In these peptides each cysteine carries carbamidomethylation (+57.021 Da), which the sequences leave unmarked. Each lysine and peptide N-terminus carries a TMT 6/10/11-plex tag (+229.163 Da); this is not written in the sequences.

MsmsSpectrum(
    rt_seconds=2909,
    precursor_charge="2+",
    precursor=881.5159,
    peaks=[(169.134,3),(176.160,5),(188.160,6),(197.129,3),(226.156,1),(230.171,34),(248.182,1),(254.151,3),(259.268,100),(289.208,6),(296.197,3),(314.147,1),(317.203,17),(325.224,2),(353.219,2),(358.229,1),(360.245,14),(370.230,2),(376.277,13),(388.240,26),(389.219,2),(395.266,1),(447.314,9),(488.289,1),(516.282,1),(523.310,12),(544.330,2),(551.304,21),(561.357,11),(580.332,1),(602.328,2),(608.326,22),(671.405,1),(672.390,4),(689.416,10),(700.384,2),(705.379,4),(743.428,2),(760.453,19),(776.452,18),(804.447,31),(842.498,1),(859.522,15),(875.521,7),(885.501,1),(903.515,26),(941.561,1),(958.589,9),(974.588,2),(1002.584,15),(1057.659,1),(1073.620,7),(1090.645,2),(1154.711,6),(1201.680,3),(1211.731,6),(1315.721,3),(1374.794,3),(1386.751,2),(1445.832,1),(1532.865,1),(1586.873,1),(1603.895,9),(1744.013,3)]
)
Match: SAYGPVVVAQNAK
Confidence in the match: firm
Could also be: none
Calculated monoisotopic mass: 1761.0191 Da; Intensity explained: 74%; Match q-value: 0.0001; Protein: Pyruvate kinase (pyk, P80885); Protein positions: 486-498; Protein's organism: Bacillus subtilis; Residues the ladder does not order: none
Annotated peaks: 230.171 cleaved tag, 804.447 b6, 388.240 b2, 903.515 b7, 608.326 b4, 551.304 b3, 760.453 y5, 776.452 a6, 317.203 b1, 1002.584 b8, 859.522 y6, 360.245 a2, 376.277 y1, 523.310 a3, 561.357 y3, 689.416 y4, 447.314 y2, 958.589 y7, 1073.620 b9, 875.521 a7, 1154.711 y9, 1211.731 y10, 289.208 a1, 705.379 b5, 672.390 y4-NH3, 1315.721 b11, 169.134 PV-CO internal, 1201.680 b10, 254.151 GPV internal, 296.197 PVV internal, 197.129 PV internal, 1374.794 y11, 353.219 GPVV internal, 370.230 b2-H2O, 743.428 y5-NH3, 1386.751 b12, 974.588 a8, 544.330 y3-NH3, 1057.659 y8, 671.405 y4-H2O, 395.266 PVVV internal, 842.498 y6-NH3, 1445.832 y12, 941.561 y7-NH3, 314.147 AQN internal, 580.332 a4, 885.501 b7-H2O

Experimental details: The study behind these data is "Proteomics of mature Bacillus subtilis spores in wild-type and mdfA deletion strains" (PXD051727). Sample origin: Bacillus subtilis PY79. Experimental condition: strain: PY79; material: mature spores; extract: high pH reversed-phase peptide fraction; fraction: 5. Digestion protease: trypsin. MS instrument: Orbitrap Fusion.